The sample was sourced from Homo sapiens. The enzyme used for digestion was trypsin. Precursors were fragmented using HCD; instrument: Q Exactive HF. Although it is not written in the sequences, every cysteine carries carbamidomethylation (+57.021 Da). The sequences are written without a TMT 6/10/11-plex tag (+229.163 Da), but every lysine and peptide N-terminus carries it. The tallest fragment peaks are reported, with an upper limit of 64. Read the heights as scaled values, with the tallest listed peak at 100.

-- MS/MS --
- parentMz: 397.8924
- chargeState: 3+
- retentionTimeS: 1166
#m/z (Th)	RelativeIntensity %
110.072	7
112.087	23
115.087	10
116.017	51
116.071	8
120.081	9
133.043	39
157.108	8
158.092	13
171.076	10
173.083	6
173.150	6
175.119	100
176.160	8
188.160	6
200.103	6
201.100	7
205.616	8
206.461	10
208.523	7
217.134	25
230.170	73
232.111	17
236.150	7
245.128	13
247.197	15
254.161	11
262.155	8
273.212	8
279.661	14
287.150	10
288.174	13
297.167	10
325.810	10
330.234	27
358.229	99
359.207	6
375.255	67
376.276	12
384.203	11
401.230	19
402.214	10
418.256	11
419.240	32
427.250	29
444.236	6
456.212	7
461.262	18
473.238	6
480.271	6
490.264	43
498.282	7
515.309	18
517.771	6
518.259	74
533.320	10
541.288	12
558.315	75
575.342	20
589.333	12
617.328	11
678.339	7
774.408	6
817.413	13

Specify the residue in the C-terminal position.
Arginine, written R.

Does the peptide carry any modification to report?
No modification to report.

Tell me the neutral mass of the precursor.
1190.655 Da, found by subtracting 1.00728 from the m/z and multiplying the difference by 3.

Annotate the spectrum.
- y1, 175.119
- b1, 358.229
- y4-NH3, 558.315
- b2, 518.259
- whole tag, 230.170
- a2, 490.264
- imm. C(cam), 133.043
- a1, 330.234
- int(PF-CO), 217.134
- imm. R-NH3, 112.087
- y4, 575.342
- int(PFR), 401.230
- y3-NH3, 461.262
- y4-NH3 2+, 279.661
- y1-NH3, 158.092
- int(PF), 245.128
- y4 2+, 288.174
- y6-NH3, 817.413
- a3, 589.333
- b3, 617.328
- imm. F, 120.081
- y1-H2O, 157.108

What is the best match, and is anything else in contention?
QCVPFRR, probability 95%

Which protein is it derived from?
Large ribosomal subunit protein uL22 (RPL17, P18621), residues 56 to 62.

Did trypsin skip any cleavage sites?
1 missed: after R6.

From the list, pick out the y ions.
y1 and y4.

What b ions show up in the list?
b1, b2 and b3.